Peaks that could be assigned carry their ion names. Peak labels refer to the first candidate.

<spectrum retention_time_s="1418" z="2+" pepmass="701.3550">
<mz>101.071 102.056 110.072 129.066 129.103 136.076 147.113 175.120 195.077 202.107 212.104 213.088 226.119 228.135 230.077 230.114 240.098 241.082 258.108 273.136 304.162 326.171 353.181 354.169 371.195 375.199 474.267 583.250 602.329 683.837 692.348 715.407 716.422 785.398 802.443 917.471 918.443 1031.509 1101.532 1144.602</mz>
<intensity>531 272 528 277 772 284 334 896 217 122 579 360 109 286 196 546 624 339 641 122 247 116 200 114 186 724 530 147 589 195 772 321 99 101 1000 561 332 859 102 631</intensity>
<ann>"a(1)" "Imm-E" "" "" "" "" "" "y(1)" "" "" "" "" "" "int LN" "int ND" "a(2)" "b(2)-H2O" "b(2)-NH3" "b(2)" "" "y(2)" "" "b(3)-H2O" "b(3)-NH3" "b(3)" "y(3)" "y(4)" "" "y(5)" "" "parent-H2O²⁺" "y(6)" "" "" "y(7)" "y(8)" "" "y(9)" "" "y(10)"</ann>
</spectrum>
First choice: QELNDSLQVAER
Est. probability: 99%
Runners-up: none close
PTMs: none | Calculated monoisotopic mass: 1400.6896 Da | Matched intensity: 70% | Backbone bonds with an ion: 10 of 11 | Protein: Clusterin (Clu, Q06890) | Position in protein: 324-335 | Organism: Mus musculus | Measured neutral mass: 1400.695 Da | Residues the ladder does not order: Q1-E2

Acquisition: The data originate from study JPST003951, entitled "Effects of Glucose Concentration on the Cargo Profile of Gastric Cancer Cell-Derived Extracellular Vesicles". The biological material was derived from Mus musculus. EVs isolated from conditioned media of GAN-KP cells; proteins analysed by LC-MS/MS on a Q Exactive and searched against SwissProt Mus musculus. Sample details: strain: GAN-KP gastric cancer cells; material: extracellular vesicles from conditioned medium. The digesting enzyme was trypsin. Instrument for these spectra: Q Exactive.